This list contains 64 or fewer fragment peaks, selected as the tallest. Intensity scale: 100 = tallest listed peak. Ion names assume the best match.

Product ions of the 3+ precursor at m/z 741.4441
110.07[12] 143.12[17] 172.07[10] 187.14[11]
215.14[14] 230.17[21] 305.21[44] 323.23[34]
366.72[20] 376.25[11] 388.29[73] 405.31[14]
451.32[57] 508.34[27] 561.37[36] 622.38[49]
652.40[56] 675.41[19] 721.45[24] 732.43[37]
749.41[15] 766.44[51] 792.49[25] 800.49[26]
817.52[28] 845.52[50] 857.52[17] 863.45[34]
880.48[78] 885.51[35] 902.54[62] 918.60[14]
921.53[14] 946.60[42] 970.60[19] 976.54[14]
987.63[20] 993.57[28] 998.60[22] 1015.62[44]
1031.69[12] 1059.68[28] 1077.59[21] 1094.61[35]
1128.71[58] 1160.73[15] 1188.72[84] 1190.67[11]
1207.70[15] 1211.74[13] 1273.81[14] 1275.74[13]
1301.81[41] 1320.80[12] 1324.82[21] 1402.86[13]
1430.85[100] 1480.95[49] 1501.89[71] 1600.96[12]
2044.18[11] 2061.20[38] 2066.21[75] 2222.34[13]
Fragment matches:
- int NG, 172.07
- int LT-28, 187.14
- int LT, 215.14
- whole tag, 305.21
- b4(2+), 366.72
- a1, 405.31
- y1, 451.32
- b2, 561.37
- y3, 652.40
- b3, 675.41
- b4, 732.43
- y4-17, 749.41
- y4, 766.44
- a5, 817.52
- b5, 845.52
- y5-17, 863.45
- y5, 880.48
- b6-17, 885.51
- b6, 902.54
- y6-17, 976.54
- a7, 987.63
- y6, 993.57
- b7-17, 998.60
- b7, 1015.62
- y7-17, 1077.59
- y7, 1094.61
- b8, 1128.71
- y8-17, 1190.67
- y8, 1207.70
- b9-18, 1211.74
- b10-18, 1324.82
Best hit: K[TMTpro]QNGIGILTLNNSNK[TMTpro], 0.90; or [TMTpro]-KQNGIGILTLNNSNK[TMTpro], 0.05
The doubt is over which residue is modified.
Modifications: a TMTpro tag on K1 and a TMTpro tag on K15
Molecular formula: C84[13C]14H170N24[15N]4O29
Calculated monoisotopic mass: 2221.3040 Da
Error: +2.9 ppm
Explained intensity: 49%
Bond coverage: 12 of 14
Source protein: Ethylmalonyl-CoA decarboxylase (Echdc1, Q6AYG5)
Location: 52-66
Species: Rattus norvegicus
Order not shown by the fragments: K1-Q2, S13-N14

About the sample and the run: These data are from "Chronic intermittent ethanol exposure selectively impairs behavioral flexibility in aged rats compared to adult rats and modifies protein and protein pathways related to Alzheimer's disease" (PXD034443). The sample material stems from Rattus norvegicus. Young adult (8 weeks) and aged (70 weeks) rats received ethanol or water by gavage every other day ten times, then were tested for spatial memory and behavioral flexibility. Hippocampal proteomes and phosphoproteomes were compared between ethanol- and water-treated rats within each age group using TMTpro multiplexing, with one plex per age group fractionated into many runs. Sample details: material: hippocampus; time: young adult (8 weeks old at start); tmt mix: ethanol gavage and water gavage rats; fraction: 14. Enzyme: trypsin. Tandem mass spectra were obtained on Q Exactive HF.